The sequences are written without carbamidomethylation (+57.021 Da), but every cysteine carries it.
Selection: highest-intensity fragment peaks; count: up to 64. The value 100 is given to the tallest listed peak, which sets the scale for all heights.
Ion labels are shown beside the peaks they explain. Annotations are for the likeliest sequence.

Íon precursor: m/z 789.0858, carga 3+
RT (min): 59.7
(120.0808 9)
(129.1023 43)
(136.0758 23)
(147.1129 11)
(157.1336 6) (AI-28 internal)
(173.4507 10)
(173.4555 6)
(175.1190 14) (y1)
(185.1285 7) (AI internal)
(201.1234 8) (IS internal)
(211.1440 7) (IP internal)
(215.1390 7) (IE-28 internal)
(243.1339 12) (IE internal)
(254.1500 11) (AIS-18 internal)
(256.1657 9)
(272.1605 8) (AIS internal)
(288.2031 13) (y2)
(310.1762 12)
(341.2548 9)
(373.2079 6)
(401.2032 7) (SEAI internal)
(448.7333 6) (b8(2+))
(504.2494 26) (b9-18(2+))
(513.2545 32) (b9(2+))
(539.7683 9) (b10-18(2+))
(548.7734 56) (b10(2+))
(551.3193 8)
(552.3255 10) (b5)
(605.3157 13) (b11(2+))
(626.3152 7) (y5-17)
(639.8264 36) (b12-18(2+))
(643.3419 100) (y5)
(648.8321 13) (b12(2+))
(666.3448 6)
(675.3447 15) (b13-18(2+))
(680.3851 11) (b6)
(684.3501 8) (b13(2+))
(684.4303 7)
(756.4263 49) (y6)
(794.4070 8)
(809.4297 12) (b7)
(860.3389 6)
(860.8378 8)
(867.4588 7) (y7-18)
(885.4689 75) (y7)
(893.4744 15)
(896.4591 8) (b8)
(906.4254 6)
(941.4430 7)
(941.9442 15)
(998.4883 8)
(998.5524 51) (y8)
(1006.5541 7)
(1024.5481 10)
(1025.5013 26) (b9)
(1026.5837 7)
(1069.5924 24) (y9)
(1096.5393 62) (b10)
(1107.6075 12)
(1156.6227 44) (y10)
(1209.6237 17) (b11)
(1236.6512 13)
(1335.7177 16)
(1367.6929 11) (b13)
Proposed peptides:
* RPAQVQESEAISAIEIPEEIR, 99%
Mods: none
Elemental formula: C101H169N29O36
Theoretical neutral mass: 2364.2285 Da
Precursor error: +3.0 ppm
Source protein: Translation initiation factor IF-2 (infB, A0AA86AJJ8)
Organism: Sulfurospirillum multivorans
Measured neutral mass: 2364.236 Da

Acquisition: Organisms in this study: Sulfurospirillum multivorans and Sulfurospirillum cavolei NBRC 109482. The sample: material: cells; extract: crude extract, short SDS gel cleanup. Peptides were produced with trypsin as the protease. Recorded with HCD fragmentation (instrument: Orbitrap Fusion).